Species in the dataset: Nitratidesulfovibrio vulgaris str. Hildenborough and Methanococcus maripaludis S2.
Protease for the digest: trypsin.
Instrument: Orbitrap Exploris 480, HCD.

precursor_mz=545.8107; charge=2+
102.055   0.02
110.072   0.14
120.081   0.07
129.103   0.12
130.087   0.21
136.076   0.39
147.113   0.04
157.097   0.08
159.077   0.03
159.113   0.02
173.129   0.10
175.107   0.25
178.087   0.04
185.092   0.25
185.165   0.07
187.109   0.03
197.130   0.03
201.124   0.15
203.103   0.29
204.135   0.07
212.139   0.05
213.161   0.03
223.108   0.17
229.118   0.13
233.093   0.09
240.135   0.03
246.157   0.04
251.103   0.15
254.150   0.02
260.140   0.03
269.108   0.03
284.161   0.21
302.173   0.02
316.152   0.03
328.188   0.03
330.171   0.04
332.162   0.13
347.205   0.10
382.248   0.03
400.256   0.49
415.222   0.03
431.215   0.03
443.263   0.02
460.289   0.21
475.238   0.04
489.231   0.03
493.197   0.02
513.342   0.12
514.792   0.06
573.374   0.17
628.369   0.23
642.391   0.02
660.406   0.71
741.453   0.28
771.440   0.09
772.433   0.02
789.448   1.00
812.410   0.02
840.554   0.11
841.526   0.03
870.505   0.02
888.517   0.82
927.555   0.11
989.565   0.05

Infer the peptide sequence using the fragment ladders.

With a charge of 2+, the precursor at m/z 545.8107 amounts to 1089.607 Da as a neutral molecule.

Take water plus a proton (19.018) as the start and read the y series from the C-terminus:
y2 246.157: +227.139 = a gap, perhaps A + R, or L/I + N, or Q + V
y3 347.205: +101.048 = T
y4 460.289: +113.084 = L/I
y5 573.374: +113.085 = L/I
y6 660.406: +87.032 = S
y7 789.448: +129.042 = E
y8 888.517: +99.069 = V
y9 989.565: +101.048 = T
Delta (MH+ - last y): 101.05 = T

The b series goes from the N-terminus, and its starting value is a proton (1.007):
b2 203.103: +202.096 = a gap, perhaps A + M, or C + V, or T + T
b3 302.173: +99.070 = V
b4 431.215: +129.042 = E

Putting the steps together: TTVESLLT<gap 227.139>. This is not a full sequence. L = Leu or Ile.

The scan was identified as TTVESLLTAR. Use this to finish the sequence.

227.139 = AR (calculated 227.138)
Peptide mass: 1089.603 Da (calculated).

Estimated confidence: 99%
Fragment assignments:
  246.157 y2
  347.205 y3
  460.289 y4
  573.374 y5
  660.406 y6
  789.448 y7
  888.517 y8
  989.565 y9
  203.103 b2
  302.173 b3
  431.215 b4
  443.263 y4-NH3
  642.391 y6-H2O
  771.440 y7-H2O
  870.505 y8-H2O
  185.092 b2-H2O
  284.161 b3-H2O
  175.107 a2
  173.129 int TV-CO
  201.124 int TV
  229.118 int VE
  316.152 int VES
  102.055 imm E